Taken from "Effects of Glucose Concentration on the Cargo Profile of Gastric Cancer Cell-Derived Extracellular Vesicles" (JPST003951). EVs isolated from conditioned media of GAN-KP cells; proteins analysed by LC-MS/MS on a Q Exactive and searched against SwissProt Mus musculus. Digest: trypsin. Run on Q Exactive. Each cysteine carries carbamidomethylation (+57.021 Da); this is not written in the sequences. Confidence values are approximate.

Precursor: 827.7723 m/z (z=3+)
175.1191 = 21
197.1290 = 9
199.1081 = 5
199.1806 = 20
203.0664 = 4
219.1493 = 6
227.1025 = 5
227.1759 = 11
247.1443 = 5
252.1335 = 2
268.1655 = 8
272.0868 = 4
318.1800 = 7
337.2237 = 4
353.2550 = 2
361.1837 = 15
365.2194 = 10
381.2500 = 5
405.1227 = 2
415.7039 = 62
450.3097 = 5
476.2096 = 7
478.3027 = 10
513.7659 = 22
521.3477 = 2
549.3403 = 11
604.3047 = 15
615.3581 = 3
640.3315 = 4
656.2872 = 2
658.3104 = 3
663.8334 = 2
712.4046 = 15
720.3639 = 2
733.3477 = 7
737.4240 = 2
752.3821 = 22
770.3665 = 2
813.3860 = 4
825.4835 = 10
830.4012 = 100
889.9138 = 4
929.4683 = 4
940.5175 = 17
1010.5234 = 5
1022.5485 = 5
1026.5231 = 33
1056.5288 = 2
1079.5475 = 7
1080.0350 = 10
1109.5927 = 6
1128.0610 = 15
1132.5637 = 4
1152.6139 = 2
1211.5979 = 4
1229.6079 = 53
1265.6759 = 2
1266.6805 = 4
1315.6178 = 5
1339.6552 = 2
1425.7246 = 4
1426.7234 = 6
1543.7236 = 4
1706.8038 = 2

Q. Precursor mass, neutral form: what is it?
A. Applying (m/z − 1.00728) × 3 yields 2480.295 Da.

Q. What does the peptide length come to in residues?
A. Residues: 23.

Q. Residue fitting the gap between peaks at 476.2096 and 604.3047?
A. Delta = 128.0951; match: lysine (K) (residue mass 128.0950).

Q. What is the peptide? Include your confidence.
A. ILPPGLLAYLDSSDPVPEKDADR
Probability correct: 0.99

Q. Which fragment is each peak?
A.
| m/z | ion |
|---|---|
| 175.1191 | y1 |
| 197.1290 | int(PV) |
| 199.1081 | int(PE-CO) |
| 199.1806 | a2 |
| 203.0664 | int(DS) |
| 227.1025 | int(PE) |
| 227.1759 | b2 |
| 252.1335 | int(PPG) |
| 268.1655 | int(PGL) |
| 361.1837 | y3 |
| 365.2194 | int(LPPG) |
| 381.2500 | int(PGLL) |
| 405.1227 | int(DSSD) |
| 415.7039 | y7²⁺ |
| 450.3097 | a5 |
| 476.2096 | y4 |
| 478.3027 | b5 |
| 513.7659 | y9²⁺ |
| 549.3403 | int(PPGLLA) |
| 604.3047 | y5 |
| 656.2872 | int(PEKDAD) |
| 658.3104 | y12²⁺ |
| 733.3477 | y6 |
| 752.3821 | y21³⁺ |
| 830.4012 | y7 |
| 929.4683 | y8 |
| 1026.5231 | y9 |
| 1079.5475 | y20²⁺ |
| 1128.0610 | y21²⁺ |
| 1315.6178 | y12 |
| 1543.7236 | y14 |